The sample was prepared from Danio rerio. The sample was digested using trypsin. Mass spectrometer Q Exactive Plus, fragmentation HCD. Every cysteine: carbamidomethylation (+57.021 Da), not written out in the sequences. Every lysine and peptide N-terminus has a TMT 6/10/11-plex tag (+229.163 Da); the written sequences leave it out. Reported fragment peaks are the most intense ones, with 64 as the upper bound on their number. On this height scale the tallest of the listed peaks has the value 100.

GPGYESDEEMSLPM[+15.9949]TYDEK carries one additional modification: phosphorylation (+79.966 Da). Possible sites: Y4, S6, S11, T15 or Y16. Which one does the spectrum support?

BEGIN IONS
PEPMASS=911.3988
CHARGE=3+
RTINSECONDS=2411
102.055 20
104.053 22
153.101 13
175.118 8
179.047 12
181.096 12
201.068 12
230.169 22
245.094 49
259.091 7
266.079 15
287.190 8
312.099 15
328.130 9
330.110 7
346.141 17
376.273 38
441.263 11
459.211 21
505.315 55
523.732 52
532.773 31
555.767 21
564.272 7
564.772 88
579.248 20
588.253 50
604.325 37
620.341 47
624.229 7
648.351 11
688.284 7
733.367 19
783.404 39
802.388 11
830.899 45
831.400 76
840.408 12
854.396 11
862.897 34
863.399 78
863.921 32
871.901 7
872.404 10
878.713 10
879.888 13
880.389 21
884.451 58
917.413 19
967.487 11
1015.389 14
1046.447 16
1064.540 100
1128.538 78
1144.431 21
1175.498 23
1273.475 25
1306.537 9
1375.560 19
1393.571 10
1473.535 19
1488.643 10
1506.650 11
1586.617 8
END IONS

A fit to b4 at 604.325 and b5 at 733.367 is obtained with S6 and not with Y4. The fragment evidence, b7 at 1015.389, b8 at 1144.431 and b9 at 1273.475, agrees with S6 but not with S11. For y7++ at 564.772, y5 at 884.451 and y7 at 1128.538, S6 gives a match and placement on T15 gives none. Site assignment: S6 (GPGYES[+79.9663]DEEMSLPM[+15.9949]TYDEK).

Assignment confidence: 99%
Explained peaks: 102.055 imm(E), 104.053 imm(M), 230.169 intact tag, 245.094 internal PM[+15.9949], 259.091 internal EE, 287.190 b1, 328.130 internal PM[+15.9949]T-H2O, 346.141 internal PM[+15.9949]T, 376.273 y1, 441.263 b3, 505.315 y2, 532.773 y7-CH4SO++, 555.767 y7-H2O++, 564.772 y7++, 604.325 b4, 620.341 y3, 624.229 internal PM[+15.9949]TYD, 733.367 b5, 783.404 y4, 802.388 b6-H3PO4, 884.451 y5, 917.413 b7-H3PO4, 967.487 y6-CH4SO, 1015.389 b7, 1046.447 b8-H3PO4, 1064.540 y7-CH4SO, 1128.538 y7, 1144.431 b8, 1175.498 b9-H3PO4, 1273.475 b9, 1306.537 b10-H3PO4, 1393.571 b11-H3PO4, 1473.535 b11-H2O, 1506.650 b12-H3PO4, 1586.617 b12-H2O